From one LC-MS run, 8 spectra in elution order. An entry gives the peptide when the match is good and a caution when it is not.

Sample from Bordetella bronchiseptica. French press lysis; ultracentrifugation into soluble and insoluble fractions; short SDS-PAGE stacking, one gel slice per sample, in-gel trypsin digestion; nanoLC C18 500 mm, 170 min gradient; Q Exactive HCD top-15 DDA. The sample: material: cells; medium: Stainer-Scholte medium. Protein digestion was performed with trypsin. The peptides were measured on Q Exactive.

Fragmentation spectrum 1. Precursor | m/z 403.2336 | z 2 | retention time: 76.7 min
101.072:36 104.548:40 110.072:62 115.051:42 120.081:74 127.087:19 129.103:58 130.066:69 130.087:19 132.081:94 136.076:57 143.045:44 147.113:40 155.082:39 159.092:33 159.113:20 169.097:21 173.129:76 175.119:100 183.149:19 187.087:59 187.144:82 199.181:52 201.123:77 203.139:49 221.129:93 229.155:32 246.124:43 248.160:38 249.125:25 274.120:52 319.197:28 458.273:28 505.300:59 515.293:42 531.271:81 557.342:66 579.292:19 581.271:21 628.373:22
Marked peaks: y1+ (175.119), y4+ (458.273), y5+ (557.342), b2+ (249.125), a2+ (221.129), imm(F) (120.081)
Possible peptides: {"TFVSPVR": "uncertain"}

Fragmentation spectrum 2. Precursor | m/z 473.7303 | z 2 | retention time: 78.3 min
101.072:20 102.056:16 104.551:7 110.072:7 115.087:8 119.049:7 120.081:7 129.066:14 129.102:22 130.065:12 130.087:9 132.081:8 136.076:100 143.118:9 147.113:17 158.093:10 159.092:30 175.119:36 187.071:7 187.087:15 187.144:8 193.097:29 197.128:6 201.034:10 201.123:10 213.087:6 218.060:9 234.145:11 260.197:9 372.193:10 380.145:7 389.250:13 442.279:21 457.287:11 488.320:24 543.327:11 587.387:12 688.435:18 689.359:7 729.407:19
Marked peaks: y1+ (175.119), y4+ (442.279), y5+ (543.327), y6+ (729.407), b2+ (218.060), y1-NH3+ (158.093), imm(W) (159.092)
Possible peptides: {"GC[+57.0215]WTPVAR": "probable"}
PTMs: carbamidomethylation on C2 | Elemental formula: C41H63N13O11S | Precursor mass error: -3.2 ppm | Stretches of unproven order: G1-C2, P5-A7

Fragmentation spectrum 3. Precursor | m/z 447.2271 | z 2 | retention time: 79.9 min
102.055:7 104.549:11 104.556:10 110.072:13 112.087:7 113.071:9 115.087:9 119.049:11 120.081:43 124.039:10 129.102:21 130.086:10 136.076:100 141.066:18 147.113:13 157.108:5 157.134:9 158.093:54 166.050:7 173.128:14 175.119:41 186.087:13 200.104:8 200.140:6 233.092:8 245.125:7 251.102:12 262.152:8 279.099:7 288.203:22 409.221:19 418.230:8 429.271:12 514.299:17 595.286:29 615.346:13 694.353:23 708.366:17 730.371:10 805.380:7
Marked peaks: y1+ (175.119), y2+ (262.152), y3+ (409.221), y5+ (595.286), y6+ (708.366), b2+ (186.087), y1-H2O+ (157.108), y2-NH3+ (245.125), a2+ (158.093), imm(E) (102.055), imm(R-NH3) (112.087), imm(F) (120.081)
Possible peptides: {"NALGEFSR": "favoured"}

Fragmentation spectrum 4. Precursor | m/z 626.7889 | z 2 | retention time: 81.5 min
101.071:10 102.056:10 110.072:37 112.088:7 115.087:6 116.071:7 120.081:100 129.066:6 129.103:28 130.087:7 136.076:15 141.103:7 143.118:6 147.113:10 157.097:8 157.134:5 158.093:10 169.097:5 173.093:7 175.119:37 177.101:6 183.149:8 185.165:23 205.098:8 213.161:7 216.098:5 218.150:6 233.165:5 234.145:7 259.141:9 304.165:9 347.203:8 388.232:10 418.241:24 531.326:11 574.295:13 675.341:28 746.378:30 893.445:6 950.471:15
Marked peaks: no ion series assigned
Possible peptides: no confident match

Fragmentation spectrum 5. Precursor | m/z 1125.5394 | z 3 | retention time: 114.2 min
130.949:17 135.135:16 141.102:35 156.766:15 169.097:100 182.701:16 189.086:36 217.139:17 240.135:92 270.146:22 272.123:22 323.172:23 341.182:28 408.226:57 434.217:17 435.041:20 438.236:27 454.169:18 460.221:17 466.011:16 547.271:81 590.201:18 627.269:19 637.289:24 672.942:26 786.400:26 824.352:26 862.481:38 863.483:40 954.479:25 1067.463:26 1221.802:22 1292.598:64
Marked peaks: no ion series assigned
Possible peptides: unknown

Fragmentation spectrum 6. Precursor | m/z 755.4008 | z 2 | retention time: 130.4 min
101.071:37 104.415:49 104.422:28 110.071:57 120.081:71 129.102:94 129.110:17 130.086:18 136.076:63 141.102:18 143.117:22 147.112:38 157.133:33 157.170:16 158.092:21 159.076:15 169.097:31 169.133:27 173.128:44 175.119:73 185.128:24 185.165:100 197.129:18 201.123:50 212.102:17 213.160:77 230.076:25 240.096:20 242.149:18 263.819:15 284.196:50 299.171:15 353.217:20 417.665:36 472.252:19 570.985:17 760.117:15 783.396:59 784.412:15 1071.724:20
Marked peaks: no ion series assigned
Possible peptides: no confident match

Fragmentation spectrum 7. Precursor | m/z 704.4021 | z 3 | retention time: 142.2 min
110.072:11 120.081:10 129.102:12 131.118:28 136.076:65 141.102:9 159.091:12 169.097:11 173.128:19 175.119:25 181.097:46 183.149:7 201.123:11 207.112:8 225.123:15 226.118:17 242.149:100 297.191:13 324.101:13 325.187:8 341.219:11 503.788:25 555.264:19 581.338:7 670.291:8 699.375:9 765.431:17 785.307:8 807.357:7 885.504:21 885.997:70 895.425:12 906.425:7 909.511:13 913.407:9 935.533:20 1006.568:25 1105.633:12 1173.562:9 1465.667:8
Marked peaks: no ion series assigned
Possible peptides: unidentified
Seems to contain ions of: YC[+57.0215]PAGVYEFIKDDHGADR [z=3] - y1+ (175.119), b2+ (324.101), y5+ (555.264), y6+ (670.291), y8+ (913.407), y10+ (1173.562), y12+ (1465.667)

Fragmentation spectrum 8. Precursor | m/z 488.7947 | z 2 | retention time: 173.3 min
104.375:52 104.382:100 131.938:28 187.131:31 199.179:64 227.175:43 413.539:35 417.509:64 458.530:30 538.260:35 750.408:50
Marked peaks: y4+ (538.260), y6+ (750.408), b2+ (227.175), a2+ (199.179)
Possible peptides: {"LLVLEFSR": "uncertain"}